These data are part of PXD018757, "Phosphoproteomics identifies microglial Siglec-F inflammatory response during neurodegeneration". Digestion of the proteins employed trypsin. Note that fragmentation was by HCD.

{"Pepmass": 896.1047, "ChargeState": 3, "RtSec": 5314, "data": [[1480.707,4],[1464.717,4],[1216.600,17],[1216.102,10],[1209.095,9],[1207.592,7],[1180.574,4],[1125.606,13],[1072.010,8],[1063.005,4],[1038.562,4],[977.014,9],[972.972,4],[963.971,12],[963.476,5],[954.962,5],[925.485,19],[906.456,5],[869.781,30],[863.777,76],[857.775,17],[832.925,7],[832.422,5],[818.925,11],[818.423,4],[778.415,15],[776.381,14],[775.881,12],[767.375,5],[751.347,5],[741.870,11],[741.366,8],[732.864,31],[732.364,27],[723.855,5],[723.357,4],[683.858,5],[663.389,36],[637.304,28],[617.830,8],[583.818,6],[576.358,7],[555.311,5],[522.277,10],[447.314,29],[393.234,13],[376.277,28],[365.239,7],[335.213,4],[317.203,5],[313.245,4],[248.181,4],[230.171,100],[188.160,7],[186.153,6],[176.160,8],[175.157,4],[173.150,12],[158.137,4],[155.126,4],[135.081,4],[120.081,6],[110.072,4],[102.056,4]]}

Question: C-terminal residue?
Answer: Lysine, i.e. K.

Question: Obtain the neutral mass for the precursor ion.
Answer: Neutral mass = 3 × (m/z − 1.00728) = 2685.292 Da.

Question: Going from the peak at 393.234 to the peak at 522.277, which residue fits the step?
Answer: The two peaks differ by 129.043; this matches glutamate (E), residue mass 129.043.

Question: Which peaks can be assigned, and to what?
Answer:
| m/z | ion |
|---|---|
| 376.277 | y1 |
| 447.314 | y2 |
| 576.358 | y3 |
| 663.389 | y4 |
| 778.415 | y5 |
| 925.485 | y6 |
| 1038.562 | y7 |
| 1125.606 | y8 |
| 393.234 | b1 |
| 522.277 | b2 |
| 637.304 | b3 |
| 751.347 | b4 |
| 1480.707 | y12-H3PO4 |
| 617.830 | b7-H3PO4++ |
| 732.364 | b9-H3PO4++ |
| 775.881 | b10-H3PO4++ |
| 832.422 | b11-H3PO4++ |
| 963.476 | b13-H3PO4++ |
| 365.239 | a1 |
| 723.357 | a4 |
| 102.056 | immonium E |
| 120.081 | immonium F |
| 230.171 | tag ion |
| 732.864 | b9-H3PO4++ iso1 |
| 776.381 | b10-H3PO4++ iso1 |
| 832.925 | b11-H3PO4++ iso1 |

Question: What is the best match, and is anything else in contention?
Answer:
  (+229.16)-YEDNK(+229.16)GS(+79.97)NDSIFDSEAK(+229.16) (prob. 0.95)

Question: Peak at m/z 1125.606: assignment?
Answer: mz=1125.606; ion=y8; description=the last 8 residues (SIFDSEAK), charge 1+